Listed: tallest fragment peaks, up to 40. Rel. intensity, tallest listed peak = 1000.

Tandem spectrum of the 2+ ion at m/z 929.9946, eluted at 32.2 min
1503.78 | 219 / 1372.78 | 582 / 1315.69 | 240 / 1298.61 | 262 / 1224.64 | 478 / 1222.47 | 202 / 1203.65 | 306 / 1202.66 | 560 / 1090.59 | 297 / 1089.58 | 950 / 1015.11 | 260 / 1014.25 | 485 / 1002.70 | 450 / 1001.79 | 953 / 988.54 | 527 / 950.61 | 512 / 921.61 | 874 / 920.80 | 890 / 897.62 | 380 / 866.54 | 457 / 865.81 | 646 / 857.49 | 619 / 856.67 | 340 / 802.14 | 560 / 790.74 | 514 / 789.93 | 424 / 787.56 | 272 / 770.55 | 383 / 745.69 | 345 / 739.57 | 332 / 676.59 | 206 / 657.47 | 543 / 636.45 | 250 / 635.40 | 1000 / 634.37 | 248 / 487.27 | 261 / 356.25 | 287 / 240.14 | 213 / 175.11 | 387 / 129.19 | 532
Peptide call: KQVMGLITHTDSPYIR
How sure: 0.99
Modifications: none; Formula: C82H135N23O24S; Precursor mass error: -1.3 ppm; Intensity explained: 49%; Organism: Mus musculus; Observed mass: 1857.975 Da; Order not shown by the fragments: K1-Q2, H9-D11, S12-I15
Annotated peaks:
y(1): 175.11
b(2)-NH3: 240.14
b(3): 356.25
b(4): 487.27
y(5): 635.40
y(5) iso1: 636.45
b(6): 657.47
b(7): 770.55
y(14)(2+): 802.14
prec-H2O(2+): 920.80
y(8): 988.54
y(9): 1089.58
y(9) iso1: 1090.59
y(10): 1202.66
y(10) iso1: 1203.65
b(11): 1224.64
y(11): 1315.69
y(12): 1372.78
y(13): 1503.78

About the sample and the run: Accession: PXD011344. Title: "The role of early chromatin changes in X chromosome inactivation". Source organism: Mus musculus. The sample: strain: TX1072 female embryonic stem cell line or derived clone; material: embryonic stem cell nuclear extract; extract: anti-FLAG immunoprecipitation, on-bead digest. Cleavage enzyme: trypsin. The instrument in this experiment was Orbitrap Fusion; ions were fragmented by HCD. Low-resolution MS/MS; allow 0.5 m/z on fragment masses.